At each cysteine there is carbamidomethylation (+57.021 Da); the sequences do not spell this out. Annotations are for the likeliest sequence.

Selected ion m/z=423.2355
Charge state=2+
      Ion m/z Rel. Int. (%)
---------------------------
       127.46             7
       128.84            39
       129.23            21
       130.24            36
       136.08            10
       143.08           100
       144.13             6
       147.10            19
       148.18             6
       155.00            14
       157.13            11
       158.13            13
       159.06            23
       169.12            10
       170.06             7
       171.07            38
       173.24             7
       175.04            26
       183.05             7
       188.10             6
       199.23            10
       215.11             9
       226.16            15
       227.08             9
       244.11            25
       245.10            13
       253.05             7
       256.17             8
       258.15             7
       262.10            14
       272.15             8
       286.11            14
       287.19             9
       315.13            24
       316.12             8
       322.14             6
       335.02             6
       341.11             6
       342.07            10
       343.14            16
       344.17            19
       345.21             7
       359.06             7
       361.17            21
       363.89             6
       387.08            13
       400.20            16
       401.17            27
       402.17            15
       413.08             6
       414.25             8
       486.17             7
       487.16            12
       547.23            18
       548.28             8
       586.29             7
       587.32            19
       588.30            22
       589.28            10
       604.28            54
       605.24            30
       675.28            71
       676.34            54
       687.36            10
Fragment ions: 143.08 a2, 159.06 Imm-W, 171.07 b2, 175.04 y1, 244.11 y2-H2O, 262.10 y2, 343.14 y3-H2O, 344.17 y3-NH3, 361.17 y3, 414.25 precursor-H2O++, 547.23 y4, 548.28 y4 M+1, 586.29 y5-H2O, 604.28 y5, 675.28 y6
Candidate: GLAGWVSR [0.99]
Mods: none | Chemical formula: C38H60N12O10 | Monoisotopic mass: 844.4555 Da | Mass error: +1.1 ppm | Intensity explained: 41% | Measured neutral mass: 844.456 Da | Order taken from the database: G1-L2

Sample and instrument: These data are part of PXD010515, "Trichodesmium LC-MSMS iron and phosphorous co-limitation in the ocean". Sample source (organism): Trichodesmium erythraeum IMS101. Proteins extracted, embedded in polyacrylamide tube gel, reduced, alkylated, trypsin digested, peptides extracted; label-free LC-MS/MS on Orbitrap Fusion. Experimental condition: strain: IMS101. For digestion, trypsin was used. MS used: Orbitrap Fusion. Fragment tolerance: 0.5 m/z.